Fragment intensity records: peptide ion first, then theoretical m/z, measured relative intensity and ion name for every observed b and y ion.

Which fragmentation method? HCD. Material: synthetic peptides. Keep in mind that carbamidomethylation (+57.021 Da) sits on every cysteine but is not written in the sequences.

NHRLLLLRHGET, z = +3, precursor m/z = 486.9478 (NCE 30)
120.066	500	y1
204.609	93	b3(2+)
252.109	105	b2
261.151	198	b4(2+)
317.693	407	b5(2+)
356.690	35	y6(2+)
374.235	256	b6(2+)
408.210	93	b3
413.233	105	y7(2+)
430.777	58	b7(2+)
443.188	93	y4
508.827	232	b8(2+)
521.294	139	b4
577.357	163	b9(2+)
599.290	186	y5
604.367	267	y10(2+)
605.868	244	b10(2+)
634.378	174	b5
670.389	999	b11(2+)
672.897	186	y11(2+)
712.374	372	y6
747.462	58	b6
825.458	232	y7
938.542	35	y8

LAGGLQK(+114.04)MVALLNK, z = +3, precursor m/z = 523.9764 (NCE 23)
147.113	10	y1
185.128	270	b2
242.150	20	b3
261.156	60	y2
299.171	20	b4
329.218	30	y6(2+)
374.240	80	y3
391.730	50	b7(2+)
394.739	20	y7(2+)
412.255	40	b5
457.250	70	b8(2+)
487.324	110	y4
506.784	90	b9(2+)
515.807	80	y8(2+)
540.314	70	b6
542.303	50	b10(2+)
558.361	400	y5
579.837	50	y9(2+)
598.845	30	b11(2+)
636.379	40	y10(2+)
657.429	220	y6
664.890	50	y11(2+)
693.400	999	y12(2+)
728.919	440	y13(2+)
782.452	40	b7
788.470	90	y7
913.492	50	b8
1012.561	20	b9
1030.608	20	y8

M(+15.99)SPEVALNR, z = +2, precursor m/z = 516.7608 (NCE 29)
175.119	30	y1
235.075	340	b2
289.162	50	y2
399.727	649	y7(2+)
402.246	80	y3
443.243	10	y8(2+)
461.170	20	b4
473.283	280	y4
560.238	20	b5
572.352	310	y5
701.394	140	y6
798.447	999	y7
885.479	90	y8

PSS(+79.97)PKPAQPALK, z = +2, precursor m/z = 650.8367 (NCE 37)
147.113	280	y1
185.092	60	b2
260.197	200	y2
331.234	40	y3
352.090	150	b3
428.287	470	y4
437.197	90	b8(2+)
485.723	80	b9(2+)
521.242	30	b10(2+)
577.238	40	b5
627.382	40	y6
724.435	999	y7
852.530	40	y8
873.387	140	b8
949.583	120	y9
1041.476	30	b10

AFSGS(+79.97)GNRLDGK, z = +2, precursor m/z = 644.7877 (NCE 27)
147.113	310	y1
204.134	999	y2
219.113	539	b2
306.145	100	b3
319.161	150	y3
432.245	70	y4
463.708	40	y8(2+)
492.219	80	y9(2+)
535.735	529	y10(2+)
609.269	300	y11(2+)
759.411	300	y7
857.330	80	b8
926.409	100	y8
970.414	100	b9
983.431	100	y9
1070.463	350	y10
1085.441	509	b10

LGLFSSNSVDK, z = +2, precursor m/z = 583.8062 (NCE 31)
147.113	40	y1
171.113	200	b2
262.140	100	y2
284.197	290	b3
361.208	40	y3
431.265	10	b4
442.211	50	y8(2+)
448.240	60	y4
498.753	30	y9(2+)
562.283	60	y5
649.315	260	y6
736.347	989	y7
883.416	999	y8
996.500	130	y9
1053.521	400	y10

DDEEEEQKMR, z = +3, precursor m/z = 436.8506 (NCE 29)
175.119	899	y1
231.061	739	b2
281.660	160	y4(2+)
306.159	939	y2
346.181	200	y5(2+)
360.104	80	b3
410.703	659	y6(2+)
434.254	739	y3
475.224	999	y7(2+)
539.745	839	y8(2+)
562.313	739	y4
597.259	500	y9(2+)
691.356	619	y5
820.398	579	y6
949.441	180	y7

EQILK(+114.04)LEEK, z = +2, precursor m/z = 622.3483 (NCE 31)
147.113	170	y1
258.108	709	b2
276.155	270	y2
371.193	170	b3
380.714	20	y5(2+)
405.198	200	y3
437.256	130	y6(2+)
484.277	20	b4
493.798	90	y7(2+)
518.282	709	y4
557.827	10	y8(2+)
726.414	20	b5
760.420	939	y5
839.499	10	b6
873.504	999	y6
986.588	689	y7

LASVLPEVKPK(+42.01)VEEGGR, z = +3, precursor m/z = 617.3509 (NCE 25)
185.128	70	b2
272.160	30	b3
371.229	70	b4
484.313	50	b5
521.288	20	y9(2+)
570.822	30	y10(2+)
635.344	10	y11(2+)
683.870	999	y12(2+)
740.412	260	y13(2+)
789.946	60	y14(2+)
833.462	350	y15(2+)
868.981	70	y16(2+)
913.474	50	y8
1041.569	10	y9